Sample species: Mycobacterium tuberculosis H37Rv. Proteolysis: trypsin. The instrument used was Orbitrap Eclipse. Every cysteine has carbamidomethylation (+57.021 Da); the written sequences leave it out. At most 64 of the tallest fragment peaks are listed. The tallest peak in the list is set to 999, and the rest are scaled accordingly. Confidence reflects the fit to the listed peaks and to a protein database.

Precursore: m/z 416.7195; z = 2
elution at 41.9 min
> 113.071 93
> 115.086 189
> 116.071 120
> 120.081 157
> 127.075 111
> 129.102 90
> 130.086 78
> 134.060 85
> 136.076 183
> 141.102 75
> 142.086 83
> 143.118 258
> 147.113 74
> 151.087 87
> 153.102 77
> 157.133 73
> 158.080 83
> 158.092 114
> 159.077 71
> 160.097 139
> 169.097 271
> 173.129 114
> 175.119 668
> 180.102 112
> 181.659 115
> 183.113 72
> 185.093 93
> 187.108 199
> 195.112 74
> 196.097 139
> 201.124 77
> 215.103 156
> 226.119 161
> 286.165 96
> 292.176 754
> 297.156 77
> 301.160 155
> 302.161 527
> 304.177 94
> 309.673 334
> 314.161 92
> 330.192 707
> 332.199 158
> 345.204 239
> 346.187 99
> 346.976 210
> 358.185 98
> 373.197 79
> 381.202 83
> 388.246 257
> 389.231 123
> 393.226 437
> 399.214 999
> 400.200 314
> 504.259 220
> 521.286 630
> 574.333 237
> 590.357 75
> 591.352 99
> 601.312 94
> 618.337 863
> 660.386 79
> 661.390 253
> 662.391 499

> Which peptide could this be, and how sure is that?
VDPQAFR
Confidence in the match: 0.90

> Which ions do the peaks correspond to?
120.081 -> immonium F, 158.092 -> y1-NH3, 175.119 -> y1, 187.108 -> a2, 215.103 -> b2, 297.156 -> PQA internal, 301.160 -> y5-NH3++, 304.177 -> y2-H2O, 309.673 -> y5++, 393.226 -> y3, 504.259 -> y4-NH3, 521.286 -> y4, 601.312 -> y5-NH3, 618.337 -> y5